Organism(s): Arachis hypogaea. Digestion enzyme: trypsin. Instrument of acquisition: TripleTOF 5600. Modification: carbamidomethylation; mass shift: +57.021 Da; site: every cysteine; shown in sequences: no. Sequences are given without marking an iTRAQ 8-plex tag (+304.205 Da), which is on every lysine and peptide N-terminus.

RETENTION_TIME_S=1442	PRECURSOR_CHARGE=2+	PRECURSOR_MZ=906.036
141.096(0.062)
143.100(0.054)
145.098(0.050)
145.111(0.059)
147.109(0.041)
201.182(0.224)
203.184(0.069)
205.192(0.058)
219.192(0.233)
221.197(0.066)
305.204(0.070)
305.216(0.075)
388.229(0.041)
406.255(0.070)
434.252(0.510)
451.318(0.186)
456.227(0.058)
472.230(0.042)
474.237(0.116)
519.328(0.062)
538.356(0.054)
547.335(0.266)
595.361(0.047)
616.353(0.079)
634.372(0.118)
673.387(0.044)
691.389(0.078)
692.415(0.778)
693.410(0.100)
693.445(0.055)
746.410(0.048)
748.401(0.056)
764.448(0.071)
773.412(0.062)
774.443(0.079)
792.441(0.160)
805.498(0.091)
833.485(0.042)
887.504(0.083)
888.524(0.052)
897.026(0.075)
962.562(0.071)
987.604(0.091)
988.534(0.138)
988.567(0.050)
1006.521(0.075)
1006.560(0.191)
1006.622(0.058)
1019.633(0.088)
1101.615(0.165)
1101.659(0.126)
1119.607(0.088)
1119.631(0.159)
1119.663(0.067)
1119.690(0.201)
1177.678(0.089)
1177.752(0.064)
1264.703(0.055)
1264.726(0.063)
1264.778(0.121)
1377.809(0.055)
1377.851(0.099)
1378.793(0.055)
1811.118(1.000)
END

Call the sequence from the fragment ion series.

The 2+ precursor at m/z 906.036 corresponds to a neutral mass of 1810.057 Da.

y ladder from the C-terminus, baseline water + proton = 19.018:
y1 451.318: +432.300 = K(+304.21)
y2 538.356: +87.038 = S
y3 595.361: +57.005 = G
y4 692.415: +97.054 = P
y5 805.498: +113.083 = L/I
y7 1019.633: +214.135 = perhaps L/I + T (order unknown)
y 1264.726: +245.093 = perhaps M + N (order unknown)
y 1377.809: +113.083 = L/I
Spacing between the final y ion and MH+: 433.26 = E with the terminal +304.21

Reading from the N-terminal end, the b series starts at a proton (1.007):
b1 434.252: +433.245 = E with the terminal +304.21
b2 547.335: +113.083 = L/I
b3 634.372: +87.037 = S
b4 691.389: +57.017 = G
b5 792.441: +101.052 = T
b7 1006.560: +214.119 = perhaps L/I + T (order unknown)
b8 1119.663: +113.103 = L/I

From these steps alone: ELSGT<gap 214.119>LPGSK. L is written for L/I.

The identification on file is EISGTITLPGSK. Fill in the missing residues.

214.119 Da is IT, whose residues add up to 214.132.
Peptide mass: 1810.066 Da (calculated).

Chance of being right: 99%
Explained peaks: y1 451.318, y2 538.356, y3 595.361, y4 692.415, y5 805.498, y7 1019.633, y9 1177.678, y10 1264.726, y11 1377.809, b1 434.252, b2 547.335, b3 634.372, b4 691.389, b5 792.441, b7 1006.560, b8 1119.663, y6-H2O 888.524, b3-H2O 616.353, b4-H2O 673.387, b5-H2O 774.443, b6-H2O 887.504, b7-H2O 988.567, b8-H2O 1101.659, a1 406.255, precursor-H2O 2+ 897.026